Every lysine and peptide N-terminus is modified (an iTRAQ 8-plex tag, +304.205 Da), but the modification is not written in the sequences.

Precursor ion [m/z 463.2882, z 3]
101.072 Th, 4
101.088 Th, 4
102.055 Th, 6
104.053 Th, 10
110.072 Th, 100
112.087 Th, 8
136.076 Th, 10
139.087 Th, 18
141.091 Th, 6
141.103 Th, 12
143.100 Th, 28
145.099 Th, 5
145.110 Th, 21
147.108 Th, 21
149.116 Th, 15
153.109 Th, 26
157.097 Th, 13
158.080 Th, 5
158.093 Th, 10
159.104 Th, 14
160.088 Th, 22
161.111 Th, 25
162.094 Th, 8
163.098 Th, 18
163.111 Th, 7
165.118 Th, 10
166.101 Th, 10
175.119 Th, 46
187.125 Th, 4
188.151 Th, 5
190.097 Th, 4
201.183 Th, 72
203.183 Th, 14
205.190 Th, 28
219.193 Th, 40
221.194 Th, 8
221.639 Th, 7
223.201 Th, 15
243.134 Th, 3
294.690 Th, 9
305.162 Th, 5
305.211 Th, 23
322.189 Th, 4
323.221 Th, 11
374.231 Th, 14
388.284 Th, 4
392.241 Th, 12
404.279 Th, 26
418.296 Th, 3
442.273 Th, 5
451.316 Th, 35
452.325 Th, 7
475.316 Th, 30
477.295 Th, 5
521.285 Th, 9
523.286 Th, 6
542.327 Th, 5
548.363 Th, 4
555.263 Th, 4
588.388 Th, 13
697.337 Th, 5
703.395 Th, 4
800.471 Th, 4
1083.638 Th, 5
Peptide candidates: {"VALPDHK": "confident, 99%"}
Modifications: only the fixed ones; Formula: C49[13C]14H106N16[15N]2O16; Calculated mass: 1386.8445 Da; Mass error: -1.2 ppm; Explained intensity: 25%; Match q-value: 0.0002; Order not fixed by the main ion series: L3-P4
Peak identities:
101.072 Th, 4 n/a
101.088 Th, 4 n/a
102.055 Th, 6 n/a
104.053 Th, 10 n/a
110.072 Th, 100 imm H
112.087 Th, 8 n/a
136.076 Th, 10 n/a
139.087 Th, 18 n/a
141.091 Th, 6 n/a
141.103 Th, 12 n/a
143.100 Th, 28 n/a
145.099 Th, 5 n/a
145.110 Th, 21 n/a
147.108 Th, 21 n/a
149.116 Th, 15 n/a
153.109 Th, 26 n/a
157.097 Th, 13 n/a
158.080 Th, 5 n/a
158.093 Th, 10 n/a
159.104 Th, 14 n/a
160.088 Th, 22 n/a
161.111 Th, 25 n/a
162.094 Th, 8 n/a
163.098 Th, 18 n/a
163.111 Th, 7 n/a
165.118 Th, 10 n/a
166.101 Th, 10 n/a
175.119 Th, 46 n/a
187.125 Th, 4 n/a
188.151 Th, 5 n/a
190.097 Th, 4 n/a
201.183 Th, 72 n/a
203.183 Th, 14 n/a
205.190 Th, 28 n/a
219.193 Th, 40 n/a
221.194 Th, 8 n/a
221.639 Th, 7 n/a
223.201 Th, 15 n/a
243.134 Th, 3 n/a
294.690 Th, 9 y2++
305.162 Th, 5 n/a
305.211 Th, 23 intact tag
322.189 Th, 4 n/a
323.221 Th, 11 n/a
374.231 Th, 14 n/a
388.284 Th, 4 n/a
392.241 Th, 12 n/a
404.279 Th, 26 b1
418.296 Th, 3 n/a
442.273 Th, 5 n/a
451.316 Th, 35 y1
452.325 Th, 7 n/a
475.316 Th, 30 b2
477.295 Th, 5 n/a
521.285 Th, 9 n/a
523.286 Th, 6 n/a
542.327 Th, 5 n/a
548.363 Th, 4 n/a
555.263 Th, 4 n/a
588.388 Th, 13 n/a
697.337 Th, 5 n/a
703.395 Th, 4 y3
800.471 Th, 4 b5
1083.638 Th, 5 n/a

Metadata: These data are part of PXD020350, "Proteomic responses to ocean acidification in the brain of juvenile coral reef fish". The sample under study is from Acanthochromis polyacanthus. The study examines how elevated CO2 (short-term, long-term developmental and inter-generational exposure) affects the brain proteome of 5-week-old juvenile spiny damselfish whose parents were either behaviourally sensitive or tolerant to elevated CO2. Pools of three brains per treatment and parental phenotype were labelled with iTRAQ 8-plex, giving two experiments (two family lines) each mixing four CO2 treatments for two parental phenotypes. The proteins underwent trypsin digestion. MS/MS acquired on Q Exactive HF.